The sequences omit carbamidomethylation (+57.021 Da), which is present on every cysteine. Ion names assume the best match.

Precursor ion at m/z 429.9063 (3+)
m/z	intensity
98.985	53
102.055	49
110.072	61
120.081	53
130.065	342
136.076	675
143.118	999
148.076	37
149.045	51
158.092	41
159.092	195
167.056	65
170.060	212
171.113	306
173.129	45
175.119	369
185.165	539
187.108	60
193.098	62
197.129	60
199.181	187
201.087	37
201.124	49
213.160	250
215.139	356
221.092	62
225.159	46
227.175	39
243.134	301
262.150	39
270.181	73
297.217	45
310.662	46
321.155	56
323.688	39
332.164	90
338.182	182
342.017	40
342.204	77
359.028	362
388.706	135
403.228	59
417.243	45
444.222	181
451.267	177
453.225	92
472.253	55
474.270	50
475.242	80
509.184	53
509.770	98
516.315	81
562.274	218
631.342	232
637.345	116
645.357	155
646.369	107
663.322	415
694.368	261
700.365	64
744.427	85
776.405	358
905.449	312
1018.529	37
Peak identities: 175.119 -> y1 +R; 338.182 -> y2 +Y; 475.242 -> y3 +H; 562.274 -> y4 +S; 663.322 -> y5 +T; 332.164 -> y5²⁺; 776.405 -> y6 +L; 388.706 -> y6²⁺; 905.449 -> y7 +E; 453.225 -> y7²⁺; 1018.529 -> y8 +L; 509.770 -> y8²⁺; 171.113 -> b2 +GL; 270.181 -> b3 +V; 158.092 -> y1-NH3; 321.155 -> y2-NH3; 444.222 -> y7-H2O²⁺; 143.118 -> a2; 185.165 -> internal-LV-CO; 197.129 -> internal-LT-H2O; 213.160 -> internal-LV; 215.139 -> internal-LT; 243.134 -> internal-LE; 102.055 -> immonium E; 110.072 -> immonium H; 136.076 -> immonium Y
Peptide call: GLVLELTSHYR, 99%
Elemental formula: C58H94N16O17; Theoretical neutral mass: 1286.6983 Da; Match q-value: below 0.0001; Source protein: ATP-dependent 6-phosphofructokinase (pfkA, Q0RHK8); Position in protein: 75-85; Neutral mass: 1286.697 Da
Apparently also in the isolation window: LLDLVER [z=2] - 227.175 -> b2; 342.204 -> b3; 403.228 -> y3; 516.315 -> y4; 631.342 -> y5; 744.427 -> y6

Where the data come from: The sample comes from Frankia alni ACN14a. Experimental condition: strain: ACN14a. Digested with trypsin. Data were collected on Q Exactive.